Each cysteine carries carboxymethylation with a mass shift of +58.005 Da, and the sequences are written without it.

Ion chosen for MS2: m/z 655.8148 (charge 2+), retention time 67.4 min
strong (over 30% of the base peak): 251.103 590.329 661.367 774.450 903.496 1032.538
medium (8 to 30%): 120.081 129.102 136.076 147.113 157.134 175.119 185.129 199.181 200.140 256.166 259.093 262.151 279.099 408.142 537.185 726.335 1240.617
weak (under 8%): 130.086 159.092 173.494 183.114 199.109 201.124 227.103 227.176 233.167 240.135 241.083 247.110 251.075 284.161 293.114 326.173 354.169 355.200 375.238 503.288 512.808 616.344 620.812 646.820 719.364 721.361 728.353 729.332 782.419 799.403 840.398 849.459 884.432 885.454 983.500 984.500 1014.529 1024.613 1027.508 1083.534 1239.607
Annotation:
* 175.119 = y1
* 262.151 = y2
* 375.238 = y3
* 590.329 = y5
* 661.367 = y6
* 774.450 = y7
* 903.496 = y8
* 1032.538 = y9
* 279.099 = b2
* 408.142 = b3
* 537.185 = b4
* 1014.529 = y9-H2O
* 251.103 = a2
* 646.820 = precursor-H2O^2
* 157.134 = internal IA-CO
* 183.114 = internal LS-H2O
* 185.129 = internal IA
* 201.124 = internal LS
* 241.083 = internal EE-H2O
* 259.093 = internal EE
* 293.114 = internal YE
* 136.076 = imm Y
Peptide: DYEEIASQLSR
P(correct): 0.99
Molecular formula: C55H87N15O22
Share of listed intensity explained: 65%
Precursor neutral mass: 1309.615 Da
Order taken from the database: D1-Y2, S7-Q8

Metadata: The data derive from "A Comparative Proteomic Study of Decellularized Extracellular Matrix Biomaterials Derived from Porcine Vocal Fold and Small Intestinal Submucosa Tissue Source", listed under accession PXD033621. Species: Sus scrofa. Experimental condition: material: vocal fold; treatment: decellularized. The digest was prepared with trypsin. The data come from Orbitrap Fusion.